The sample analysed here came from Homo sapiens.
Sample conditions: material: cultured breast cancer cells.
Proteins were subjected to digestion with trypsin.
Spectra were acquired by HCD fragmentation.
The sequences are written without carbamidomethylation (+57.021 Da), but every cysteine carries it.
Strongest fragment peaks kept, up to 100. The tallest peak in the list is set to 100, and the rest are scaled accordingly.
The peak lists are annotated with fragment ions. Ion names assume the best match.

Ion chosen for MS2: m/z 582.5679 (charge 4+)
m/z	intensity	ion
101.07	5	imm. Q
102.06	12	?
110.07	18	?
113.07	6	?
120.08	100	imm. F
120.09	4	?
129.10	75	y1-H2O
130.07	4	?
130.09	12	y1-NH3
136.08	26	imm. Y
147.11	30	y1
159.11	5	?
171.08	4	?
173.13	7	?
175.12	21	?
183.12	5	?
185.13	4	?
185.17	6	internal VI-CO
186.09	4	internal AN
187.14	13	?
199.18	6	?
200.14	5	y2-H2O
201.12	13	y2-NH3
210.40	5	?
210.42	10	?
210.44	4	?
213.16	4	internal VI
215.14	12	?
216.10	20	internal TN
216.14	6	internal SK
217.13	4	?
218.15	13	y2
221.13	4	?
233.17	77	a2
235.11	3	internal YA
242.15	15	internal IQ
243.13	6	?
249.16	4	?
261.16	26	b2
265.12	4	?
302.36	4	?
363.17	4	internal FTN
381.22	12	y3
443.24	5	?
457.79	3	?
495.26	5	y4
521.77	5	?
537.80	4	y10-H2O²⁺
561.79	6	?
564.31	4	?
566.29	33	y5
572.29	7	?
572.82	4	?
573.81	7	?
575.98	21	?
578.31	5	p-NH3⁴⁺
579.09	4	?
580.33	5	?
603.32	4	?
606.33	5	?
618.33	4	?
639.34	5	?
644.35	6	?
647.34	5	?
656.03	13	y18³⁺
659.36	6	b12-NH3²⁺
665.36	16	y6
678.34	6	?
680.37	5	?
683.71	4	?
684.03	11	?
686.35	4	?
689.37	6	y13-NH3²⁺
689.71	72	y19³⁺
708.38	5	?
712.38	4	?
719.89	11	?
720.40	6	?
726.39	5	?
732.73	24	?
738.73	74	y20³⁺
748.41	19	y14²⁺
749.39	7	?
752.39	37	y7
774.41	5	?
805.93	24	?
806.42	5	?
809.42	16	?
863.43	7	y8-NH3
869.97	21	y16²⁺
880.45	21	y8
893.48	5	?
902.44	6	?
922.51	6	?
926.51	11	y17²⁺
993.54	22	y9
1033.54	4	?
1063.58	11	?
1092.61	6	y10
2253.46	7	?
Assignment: LFTNLKDTSSKVIQSVANYAK
Confidence: 99%
Other possibilities: none found
Modified residues: none
Calculated mass: 2326.2533 Da
Mass error: -4.6 ppm
Matched intensity: 65%
Bonds covered: 16 of 20
From protein: Cyclin-G-associated kinase (GAK, O14976)
Location: 385-405
Taxon: Homo sapiens
Neutral mass: 2326.242 Da
Order taken from the database: K6-D7, T8-K11